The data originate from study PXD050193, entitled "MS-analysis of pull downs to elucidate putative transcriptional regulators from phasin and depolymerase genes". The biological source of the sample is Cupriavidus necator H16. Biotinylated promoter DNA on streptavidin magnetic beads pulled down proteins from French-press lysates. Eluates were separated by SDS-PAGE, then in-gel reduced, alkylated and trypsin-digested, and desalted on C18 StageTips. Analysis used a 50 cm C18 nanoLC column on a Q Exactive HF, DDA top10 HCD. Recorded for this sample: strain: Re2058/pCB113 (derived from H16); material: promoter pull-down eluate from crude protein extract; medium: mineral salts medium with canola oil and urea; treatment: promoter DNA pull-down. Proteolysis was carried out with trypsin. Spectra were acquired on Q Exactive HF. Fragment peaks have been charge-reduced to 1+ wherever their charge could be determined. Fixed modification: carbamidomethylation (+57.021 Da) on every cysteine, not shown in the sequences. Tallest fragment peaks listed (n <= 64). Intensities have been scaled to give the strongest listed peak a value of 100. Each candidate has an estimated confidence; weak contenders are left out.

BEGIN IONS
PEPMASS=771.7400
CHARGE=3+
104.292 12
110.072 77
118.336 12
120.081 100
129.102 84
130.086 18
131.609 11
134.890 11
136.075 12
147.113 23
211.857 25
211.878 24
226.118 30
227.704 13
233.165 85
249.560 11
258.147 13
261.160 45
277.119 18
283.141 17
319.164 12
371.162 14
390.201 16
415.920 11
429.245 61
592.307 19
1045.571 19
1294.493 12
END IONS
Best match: IFEANKPMLSHPDKIYPGQK, probability 0.90
Formula: C106H165N27O29S | Calculated monoisotopic mass: 2312.1987 Da | Error: -0.2 ppm | Intensity explained: 76% | Bonds covered: 6 of 19 | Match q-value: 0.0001 | Protein: Potassium binding protein Kbp (lysM, Q0KCT9) | Location: 141-160 | Stretches of unproven order: I1-F2, A4-H11, P12-I15, P17-Q19
Peak identities:
| m/z | ion |
|---|---|
| 147.11 | y1 |
| 429.25 | y4 |
| 592.31 | y5 |
| 1045.57 | y9 |
| 261.16 | b2 |
| 390.20 | b3 |
| 129.10 | y1-H2O |
| 130.09 | y1-NH3 |
| 258.15 | y2-NH3 |
| 233.17 | a2 |
| 277.12 | int(FE) |
| 283.14 | int(PGQ) |
| 110.07 | imm(H) |
| 120.08 | imm(F) |
| 136.08 | imm(Y) |